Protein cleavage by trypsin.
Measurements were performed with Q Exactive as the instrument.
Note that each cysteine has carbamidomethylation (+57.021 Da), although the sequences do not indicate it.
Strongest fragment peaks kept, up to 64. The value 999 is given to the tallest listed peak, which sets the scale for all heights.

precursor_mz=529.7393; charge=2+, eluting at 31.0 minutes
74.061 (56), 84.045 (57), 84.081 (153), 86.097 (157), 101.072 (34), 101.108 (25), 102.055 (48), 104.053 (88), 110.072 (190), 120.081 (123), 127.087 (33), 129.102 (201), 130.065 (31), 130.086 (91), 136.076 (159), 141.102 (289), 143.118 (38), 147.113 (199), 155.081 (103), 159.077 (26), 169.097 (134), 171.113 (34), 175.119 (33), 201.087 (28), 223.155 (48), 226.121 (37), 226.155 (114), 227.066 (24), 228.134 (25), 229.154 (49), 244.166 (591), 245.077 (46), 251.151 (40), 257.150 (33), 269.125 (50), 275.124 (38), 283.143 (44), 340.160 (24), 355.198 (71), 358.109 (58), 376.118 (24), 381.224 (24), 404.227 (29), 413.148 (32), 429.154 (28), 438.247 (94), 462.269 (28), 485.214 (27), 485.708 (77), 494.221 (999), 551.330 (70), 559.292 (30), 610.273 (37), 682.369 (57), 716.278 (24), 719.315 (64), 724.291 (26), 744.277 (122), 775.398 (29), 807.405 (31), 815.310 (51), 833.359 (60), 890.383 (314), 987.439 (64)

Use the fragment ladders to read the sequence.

Precursor neutral mass is 1057.464 Da (m/z 529.7393, charge state 2+).

y ladder, starting at 19.018 for water plus a proton, read from the C-terminus:
y1 147.113: +128.095 = K
y2 244.166: +97.053 = P
y4 559.292: +315.126 = a mass that would fit E + W
y5 719.315: +160.023 = C(+57.02)
y6 833.359: +114.044 = N
y7 890.383: +57.024 = G
y8 987.439: +97.056 = P
Between the last y ion and the whole peptide (MH+): 71.03 = A

b-ion series, N-terminus onward, starting at 1.007 (a proton):
b2 169.097: +168.090 = a mass that would fit A + P
b3 226.121: +57.024 = G
b4 340.160: +114.039 = N
b ion 815.310: +475.150 = a gap (residues unknown)
Final b -> MH+ less water: 225.15 = a mass that would fit K + P

Putting the steps together: APGNC(315.126 Da)PK. This is not a full sequence.

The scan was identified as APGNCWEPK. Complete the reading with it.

Gap 315.126 -> WE (315.122)
Its calculated mass is 1057.465 Da, and the precursor gives 1057.464.

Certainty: almost certain, 99%
Labelled peaks:
84.045  immonium E-H2O
84.081  immonium K-NH3
101.108  immonium K
102.055  immonium E
127.087  PG-CO internal
129.102  y1-H2O
130.086  y1-NH3
141.102  a2
147.113  y1
155.081  PG internal
169.097  b2
226.121  b3
226.155  y2-H2O
244.166  y2
269.125  PGN internal
340.160  b4
355.198  y3-H2O
429.154  PGNC internal
485.214  y8-H2O++
485.708  y8-NH3++
494.221  y8++
559.292  y4
719.315  y5
744.277  PGNCWE internal
815.310  b7
833.359  y6
890.383  y7
987.439  y8